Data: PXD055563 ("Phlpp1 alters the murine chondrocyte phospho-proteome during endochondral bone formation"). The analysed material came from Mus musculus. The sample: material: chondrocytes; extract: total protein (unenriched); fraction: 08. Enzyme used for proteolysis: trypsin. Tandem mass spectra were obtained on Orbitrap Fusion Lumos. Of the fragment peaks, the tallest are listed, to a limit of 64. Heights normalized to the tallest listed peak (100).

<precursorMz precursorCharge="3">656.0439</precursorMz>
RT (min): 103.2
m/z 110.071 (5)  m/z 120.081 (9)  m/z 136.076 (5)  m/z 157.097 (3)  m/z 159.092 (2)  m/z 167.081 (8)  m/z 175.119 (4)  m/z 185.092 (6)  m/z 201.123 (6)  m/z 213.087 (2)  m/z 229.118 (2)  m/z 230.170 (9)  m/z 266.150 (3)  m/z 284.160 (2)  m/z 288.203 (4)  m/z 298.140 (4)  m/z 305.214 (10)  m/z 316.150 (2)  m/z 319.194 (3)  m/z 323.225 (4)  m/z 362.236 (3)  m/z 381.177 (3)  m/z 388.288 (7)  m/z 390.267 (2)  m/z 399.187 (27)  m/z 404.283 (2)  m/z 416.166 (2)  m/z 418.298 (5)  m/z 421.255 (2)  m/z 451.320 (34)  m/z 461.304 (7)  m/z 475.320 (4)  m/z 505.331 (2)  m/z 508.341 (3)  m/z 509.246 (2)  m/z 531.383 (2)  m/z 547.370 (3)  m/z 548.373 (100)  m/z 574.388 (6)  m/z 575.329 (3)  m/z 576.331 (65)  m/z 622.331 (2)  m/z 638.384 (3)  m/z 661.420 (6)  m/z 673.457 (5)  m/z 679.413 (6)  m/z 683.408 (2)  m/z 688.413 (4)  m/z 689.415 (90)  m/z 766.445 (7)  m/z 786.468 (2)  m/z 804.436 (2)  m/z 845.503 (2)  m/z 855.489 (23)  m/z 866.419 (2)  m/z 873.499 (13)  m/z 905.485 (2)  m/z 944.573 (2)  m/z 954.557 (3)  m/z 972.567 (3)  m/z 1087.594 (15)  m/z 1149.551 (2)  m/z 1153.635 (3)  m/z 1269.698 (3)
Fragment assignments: y1 +K(tmtpro) (451.320), y2 +P (548.373), y3 +M (679.413), y4 +S (766.445), b1 +(tmtpro)-G (362.236), b2 +V (461.304), b3 +D (576.331), b4 +L (689.415), b5 +P (786.468), b6 +S (873.499), b7 +V (972.567), b8 +D (1087.594), b6-H2O (855.489), b7-H2O (954.557), b10-H2O (1269.698), a4 (661.420), a6 (845.503), a7 (944.573), internal PS-CO (157.097), internal PS-H2O (167.081), internal PS (185.092), internal LS (201.123), internal DL (229.118), internal PSV-H2O (266.150), internal PSV (284.160), internal DLS-H2O (298.140), internal DLS (316.150), internal PSVD (399.187), whole tag (305.214)
Best match: (tmtpro)-GVDLPSVDLSMPK(tmtpro)
Estimated probability: 0.99
Monoisotopic mass: 1965.1102 Da
Precursor mass error: -0.2 ppm
Matched intensity: 79%
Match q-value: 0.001
Protein's organism: Mus musculus
Measured neutral mass: 1965.110 Da
Termini: one end was not made by the enzyme